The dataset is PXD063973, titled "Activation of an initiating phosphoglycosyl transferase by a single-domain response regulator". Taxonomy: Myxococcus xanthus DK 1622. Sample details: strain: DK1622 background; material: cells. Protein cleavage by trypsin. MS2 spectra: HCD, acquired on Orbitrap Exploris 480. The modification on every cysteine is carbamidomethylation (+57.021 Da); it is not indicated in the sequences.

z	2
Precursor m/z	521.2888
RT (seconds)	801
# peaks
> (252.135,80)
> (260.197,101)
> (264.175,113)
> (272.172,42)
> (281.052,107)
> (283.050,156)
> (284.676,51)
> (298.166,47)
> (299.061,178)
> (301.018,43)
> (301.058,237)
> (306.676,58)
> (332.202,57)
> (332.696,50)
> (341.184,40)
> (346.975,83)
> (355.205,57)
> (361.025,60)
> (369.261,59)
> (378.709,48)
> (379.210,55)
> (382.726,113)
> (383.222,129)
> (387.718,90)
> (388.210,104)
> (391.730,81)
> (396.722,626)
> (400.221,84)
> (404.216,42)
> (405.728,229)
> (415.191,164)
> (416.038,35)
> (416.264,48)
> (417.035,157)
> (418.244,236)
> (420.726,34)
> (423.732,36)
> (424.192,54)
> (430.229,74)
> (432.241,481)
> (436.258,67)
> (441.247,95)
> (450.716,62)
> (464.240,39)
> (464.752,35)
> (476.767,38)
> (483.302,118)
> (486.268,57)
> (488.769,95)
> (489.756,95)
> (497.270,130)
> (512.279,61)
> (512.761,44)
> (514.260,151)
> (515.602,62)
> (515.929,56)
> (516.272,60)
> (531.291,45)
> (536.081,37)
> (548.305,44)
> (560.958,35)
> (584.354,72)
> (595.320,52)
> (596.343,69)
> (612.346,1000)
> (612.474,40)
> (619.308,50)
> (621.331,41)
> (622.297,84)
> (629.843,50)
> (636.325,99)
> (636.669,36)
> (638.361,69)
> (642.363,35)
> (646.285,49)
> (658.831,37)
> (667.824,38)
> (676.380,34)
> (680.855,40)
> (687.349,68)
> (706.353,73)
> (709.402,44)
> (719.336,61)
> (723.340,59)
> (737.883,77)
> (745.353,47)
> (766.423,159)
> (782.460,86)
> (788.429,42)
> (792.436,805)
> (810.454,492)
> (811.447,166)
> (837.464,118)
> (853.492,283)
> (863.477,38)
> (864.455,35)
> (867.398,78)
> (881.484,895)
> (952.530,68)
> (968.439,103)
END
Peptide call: RIVNEPTAAA
Match probability: 85%
Also possible: RLVNEPTAAA (prob. 10%)
Modified residues: none
Formula: C44H76N14O15
Monoisotopic mass: 1040.5615 Da
Error: +1.5 ppm
Backbone bonds with an ion: 7 of 9
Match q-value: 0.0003
Observed mass: 1040.563 Da
Cleavage: one end was not made by the enzyme
Order not fixed by the main ion series: R1-V3
Fragment annotation for the leading candidate: 298.166: b5-NH3++, 306.676: b5++, 341.184: PTAA internal, 355.205: b6++, 369.261: b3+, 396.722: b7-H2O++, 405.728: b7++, 430.229: y5+, 432.241: b8-H2O++, 441.247: b8++, 476.767: b9++, 483.302: b4+, 512.279: p-H2O++, 584.354: a5+, 595.320: b5-NH3+, 612.346: b5+, 709.402: b6+, 792.436: b7-H2O+, 810.454: b7+, 853.492: a8+, 863.477: b8-H2O+, 864.455: b8-NH3+, 881.484: b8+, 952.530: b9+